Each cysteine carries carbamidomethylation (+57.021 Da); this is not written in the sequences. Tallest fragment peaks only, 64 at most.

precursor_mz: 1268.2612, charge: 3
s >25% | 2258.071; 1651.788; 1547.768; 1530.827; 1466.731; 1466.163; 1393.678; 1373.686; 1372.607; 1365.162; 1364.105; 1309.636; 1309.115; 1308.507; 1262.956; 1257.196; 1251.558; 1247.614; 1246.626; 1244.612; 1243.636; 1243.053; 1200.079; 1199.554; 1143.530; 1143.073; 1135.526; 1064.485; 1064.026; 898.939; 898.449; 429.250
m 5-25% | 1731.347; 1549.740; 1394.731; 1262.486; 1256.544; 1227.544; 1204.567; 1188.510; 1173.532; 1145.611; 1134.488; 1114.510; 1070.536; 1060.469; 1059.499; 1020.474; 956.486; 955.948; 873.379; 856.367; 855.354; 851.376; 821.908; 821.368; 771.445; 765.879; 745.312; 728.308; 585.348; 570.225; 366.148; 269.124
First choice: ASQGGTNEQWQMSLGTSEDHQHFTCTIWRPQGK, 90%
Elemental formula: C161H240N50O54S2; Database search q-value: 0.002
Peak annotations: b3-H2O (269.124); y4 (429.250); y5 (585.348); b8 (745.312); y12++ (765.879); b9-H2O (855.354); b9 (873.379); y14++ (898.449); y15++ (955.948); y16++ (1020.474); y18++ (1114.510); y9 (1145.611); y20++ (1199.554); y10 (1246.626); y23-NH3++ (1364.105); y23++ (1372.607); y11 (1393.678)

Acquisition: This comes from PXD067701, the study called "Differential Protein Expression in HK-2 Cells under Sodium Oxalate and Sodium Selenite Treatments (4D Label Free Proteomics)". The sample was sourced from Homo sapiens. Sample details: strain: HK-2; material: cells; treatment: sodium oxalate. Digested with trypsin. The spectra come from Q Exactive, and fragmentation was by HCD.